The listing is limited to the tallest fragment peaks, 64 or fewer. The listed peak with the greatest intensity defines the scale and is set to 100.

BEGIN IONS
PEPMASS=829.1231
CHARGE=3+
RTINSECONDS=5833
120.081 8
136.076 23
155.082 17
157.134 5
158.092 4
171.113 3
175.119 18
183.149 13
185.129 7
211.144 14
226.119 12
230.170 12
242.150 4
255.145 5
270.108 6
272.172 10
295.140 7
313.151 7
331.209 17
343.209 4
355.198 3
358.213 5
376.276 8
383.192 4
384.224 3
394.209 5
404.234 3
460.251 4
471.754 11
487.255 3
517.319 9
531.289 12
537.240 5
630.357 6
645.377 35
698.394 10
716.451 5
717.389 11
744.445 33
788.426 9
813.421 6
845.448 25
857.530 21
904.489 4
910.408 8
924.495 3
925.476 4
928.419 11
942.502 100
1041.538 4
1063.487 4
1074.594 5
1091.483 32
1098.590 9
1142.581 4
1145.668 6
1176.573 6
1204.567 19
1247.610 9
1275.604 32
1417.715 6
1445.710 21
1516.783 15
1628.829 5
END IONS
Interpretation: (tmt)-SSLQVIPLFETVEDLQNAPR - almost certain, 99%
Modified residues: a TMT 6/10/11-plex tag on the N-terminus
Formula: C108[13C]4H182N27[15N]O35
Matched intensity: 28%
Backbone bonds with an ion: 12 of 19
Neutral mass: 2484.347 Da
Order taken from the database: S1-S2, P7-E10, V12-E13, L15-N17
Interpreted peaks: b4+ = 645.377; b5+ = 744.445; b6+ = 857.530; y1+ = 175.119; tag ion = 230.170; y2+ = 272.172; y6+ = 698.394; b3+ = 517.319; imm(F) = 120.081; y7+ = 813.421; a5+ = 716.451; y2-NH3+ = 255.145; internal-PLF = 358.213; y14+ = 1628.829; y1-NH3+ = 158.092; y10+ = 1142.581; y9+ = 1041.538; y3+ = 343.209; internal-PLFE = 487.255; b2+ = 404.234

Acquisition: In terms of species, the sample is from Synechococcus elongatus PCC 7942 = FACHB-805. Proteomic analysis of a Synechococcus elongatus PCC 7942 strain engineered for inducible sucrose secretion, to see how sucrose export changes the proteome. Samples were TMT-labelled and pooled, so the single run holds several conditions mixed together. Sample details: strain: PCC 7942. Digested with trypsin. The instrument used was Q Exactive HF.